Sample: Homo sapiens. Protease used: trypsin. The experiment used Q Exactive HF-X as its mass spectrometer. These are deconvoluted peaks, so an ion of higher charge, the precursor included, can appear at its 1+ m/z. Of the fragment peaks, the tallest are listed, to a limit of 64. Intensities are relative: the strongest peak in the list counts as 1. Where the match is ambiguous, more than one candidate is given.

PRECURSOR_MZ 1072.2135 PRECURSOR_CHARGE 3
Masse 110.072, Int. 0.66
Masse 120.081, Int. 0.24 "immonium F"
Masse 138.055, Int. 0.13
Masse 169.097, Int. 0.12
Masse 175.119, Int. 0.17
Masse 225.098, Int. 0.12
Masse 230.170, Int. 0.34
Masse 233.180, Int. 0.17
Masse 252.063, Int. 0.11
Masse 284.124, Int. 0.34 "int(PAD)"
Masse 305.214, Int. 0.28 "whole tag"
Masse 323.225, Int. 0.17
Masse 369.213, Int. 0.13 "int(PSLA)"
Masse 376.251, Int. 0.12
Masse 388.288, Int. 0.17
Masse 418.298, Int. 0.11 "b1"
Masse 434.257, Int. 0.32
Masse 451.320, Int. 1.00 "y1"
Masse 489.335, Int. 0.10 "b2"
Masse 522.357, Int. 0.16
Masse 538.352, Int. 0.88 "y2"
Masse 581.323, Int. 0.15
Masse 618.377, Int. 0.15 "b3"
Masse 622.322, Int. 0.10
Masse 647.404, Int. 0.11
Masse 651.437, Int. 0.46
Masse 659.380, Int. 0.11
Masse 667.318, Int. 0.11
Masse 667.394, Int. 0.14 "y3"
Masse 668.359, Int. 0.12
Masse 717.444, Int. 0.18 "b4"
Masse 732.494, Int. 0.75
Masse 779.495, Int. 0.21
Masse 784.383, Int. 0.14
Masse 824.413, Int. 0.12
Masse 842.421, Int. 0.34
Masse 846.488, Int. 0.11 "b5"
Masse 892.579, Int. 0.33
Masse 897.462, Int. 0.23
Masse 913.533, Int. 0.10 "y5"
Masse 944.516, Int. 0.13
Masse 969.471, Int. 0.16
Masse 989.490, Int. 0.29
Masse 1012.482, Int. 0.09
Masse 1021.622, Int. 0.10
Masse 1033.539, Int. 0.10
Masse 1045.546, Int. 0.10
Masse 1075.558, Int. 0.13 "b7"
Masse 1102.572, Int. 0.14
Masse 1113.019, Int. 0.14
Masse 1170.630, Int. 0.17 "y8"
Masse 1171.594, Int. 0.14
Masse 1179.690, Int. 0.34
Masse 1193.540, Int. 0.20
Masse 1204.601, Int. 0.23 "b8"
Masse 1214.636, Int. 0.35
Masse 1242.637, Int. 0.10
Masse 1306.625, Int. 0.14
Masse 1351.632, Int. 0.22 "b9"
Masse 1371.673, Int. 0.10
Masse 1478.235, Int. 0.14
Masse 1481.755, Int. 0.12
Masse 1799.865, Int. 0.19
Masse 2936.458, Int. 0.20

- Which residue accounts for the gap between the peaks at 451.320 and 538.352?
  A gap of 87.032 fits serine (S), residue mass 87.032.

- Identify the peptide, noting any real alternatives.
  [+304.2071]-IAEVENDEM[+15.9949]PADLPSLAADFVESK[+304.2071]
How sure: firm, 98%

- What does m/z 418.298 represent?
  m/z 418.298, ion b1, the first residue (I), charge 1+.

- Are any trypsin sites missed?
  Missed sites: 0.

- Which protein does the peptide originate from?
  Albumin (ALB, P02768), residues 314 to 337.

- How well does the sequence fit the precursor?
  Computed m/z 1072.2156, giving -1.9 ppm error.